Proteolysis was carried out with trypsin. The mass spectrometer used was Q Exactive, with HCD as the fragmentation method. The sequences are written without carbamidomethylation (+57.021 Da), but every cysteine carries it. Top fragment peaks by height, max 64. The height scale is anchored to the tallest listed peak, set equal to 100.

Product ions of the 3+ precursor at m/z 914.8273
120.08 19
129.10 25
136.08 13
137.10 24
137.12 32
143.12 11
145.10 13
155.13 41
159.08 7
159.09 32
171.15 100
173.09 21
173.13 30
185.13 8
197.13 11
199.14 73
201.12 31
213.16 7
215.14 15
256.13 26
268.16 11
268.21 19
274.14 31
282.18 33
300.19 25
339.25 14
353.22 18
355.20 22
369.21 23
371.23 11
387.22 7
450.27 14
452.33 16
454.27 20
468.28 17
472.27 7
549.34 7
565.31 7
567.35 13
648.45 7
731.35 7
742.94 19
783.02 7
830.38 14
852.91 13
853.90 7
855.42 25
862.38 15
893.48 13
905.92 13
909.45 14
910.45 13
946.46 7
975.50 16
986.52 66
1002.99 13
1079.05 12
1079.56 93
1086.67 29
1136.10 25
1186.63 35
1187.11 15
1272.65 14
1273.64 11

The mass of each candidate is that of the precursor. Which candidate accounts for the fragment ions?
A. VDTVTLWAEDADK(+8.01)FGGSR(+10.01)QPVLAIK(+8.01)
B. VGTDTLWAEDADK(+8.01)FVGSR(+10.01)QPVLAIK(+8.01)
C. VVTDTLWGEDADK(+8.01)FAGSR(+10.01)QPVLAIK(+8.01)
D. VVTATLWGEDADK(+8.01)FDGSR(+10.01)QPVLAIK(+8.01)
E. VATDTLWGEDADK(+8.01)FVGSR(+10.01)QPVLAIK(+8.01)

D, namely VVTATLWGEDADK(+8.01)FDGSR(+10.01)QPVLAIK(+8.01).

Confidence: secure, 99%
Marked peaks:
mz,ion
171.15,a2
1079.56,y19^2
199.14,b2
986.52,y18^2
155.13,y1
1186.63,y21^2
282.18,b3-H2O
137.12,y1-H2O
159.09,imm. W
274.14,int(TAT)
201.12,int(VT)
173.13,int(VT-CO)
1086.67,y10
256.13,int(TAT-H2O)
300.19,b3
1136.10,y20^2
173.09,int(TA)
454.27,b5-H2O
268.21,y2
742.94,y13^2
120.08,imm. F
353.22,b4-H2O
452.33,y4
215.14,int(TL)
339.25,y3
1272.65,y23^2
893.48,y16^2
145.10,int(TA-CO)
567.35,b6-H2O
197.13,int(PV)
371.23,b4
185.13,int(LA)
387.22,int(TATL)
472.27,b5
648.45,y6
213.16,int(VL)